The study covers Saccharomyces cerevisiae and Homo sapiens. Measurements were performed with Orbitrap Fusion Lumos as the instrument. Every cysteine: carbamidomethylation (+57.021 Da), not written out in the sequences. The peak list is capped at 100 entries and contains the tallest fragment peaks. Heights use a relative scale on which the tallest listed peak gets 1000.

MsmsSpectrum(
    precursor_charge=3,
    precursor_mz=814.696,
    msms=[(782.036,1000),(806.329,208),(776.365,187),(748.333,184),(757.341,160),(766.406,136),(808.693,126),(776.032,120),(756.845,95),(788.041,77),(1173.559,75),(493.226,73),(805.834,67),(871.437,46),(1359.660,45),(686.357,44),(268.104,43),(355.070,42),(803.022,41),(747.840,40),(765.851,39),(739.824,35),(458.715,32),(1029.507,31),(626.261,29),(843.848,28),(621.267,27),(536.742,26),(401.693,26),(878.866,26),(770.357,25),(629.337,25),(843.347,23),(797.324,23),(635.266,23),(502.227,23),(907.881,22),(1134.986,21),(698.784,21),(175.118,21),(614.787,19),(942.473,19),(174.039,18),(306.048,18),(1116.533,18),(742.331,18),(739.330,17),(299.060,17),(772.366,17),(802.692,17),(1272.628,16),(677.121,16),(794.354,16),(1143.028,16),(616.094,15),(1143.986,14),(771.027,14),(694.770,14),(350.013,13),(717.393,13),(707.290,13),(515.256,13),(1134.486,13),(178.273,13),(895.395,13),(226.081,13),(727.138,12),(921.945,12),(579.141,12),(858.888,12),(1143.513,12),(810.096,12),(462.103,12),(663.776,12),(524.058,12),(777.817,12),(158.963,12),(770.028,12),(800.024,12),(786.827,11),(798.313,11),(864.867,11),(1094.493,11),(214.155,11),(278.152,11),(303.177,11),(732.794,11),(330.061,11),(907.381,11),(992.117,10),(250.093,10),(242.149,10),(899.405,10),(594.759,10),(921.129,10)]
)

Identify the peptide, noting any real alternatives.
RSEEGSRNS[Phospho]SVGSSANAGPTQQR (probable, 90%)

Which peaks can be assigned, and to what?
y1 175.118; y2 303.177; b7(2+) 401.693; b8(2+) 458.715; b9-H3PO4(2+) 493.226; b4 502.227; y10(2+) 515.256; b10-H3PO4(2+) 536.742; b12-H3PO4(2+) 614.787; b11-H2O(2+) 626.261; y5 629.337; b11(2+) 635.266; b12(2+) 663.776; y6 686.357; b13-NH3(2+) 698.784; b13(2+) 707.290; b15-NH3(2+) 777.817; prec-H3PO4(3+) 782.036; b16-H3PO4(2+) 794.354; prec-H2O(3+) 808.693; b16(2+) 843.347; b16(2+) iso1 843.848; y8 871.437; b17(2+) 878.866; b18(2+) 907.381; b18(2+) iso1 907.881; y19-H3PO4(2+) 921.945; y9 942.473; y10 1029.507; y22-H3PO4(2+) 1094.493; y11 1116.533; b22(2+) 1134.486; y22-NH3(2+) 1134.986; y12 1173.559; y13 1272.628; y14 1359.660

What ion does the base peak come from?
It is prec-H3PO4(3+) at m/z 782.036: the whole peptide after loss of phosphoric acid.

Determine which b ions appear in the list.
b4, b7, b8, b11, b12, b13, b16, b17, b18 and b22.

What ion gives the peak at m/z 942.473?
Assignment for m/z 942.473: y9, i.e. the last 9 residues (ANAGPTQQR), charge 1+.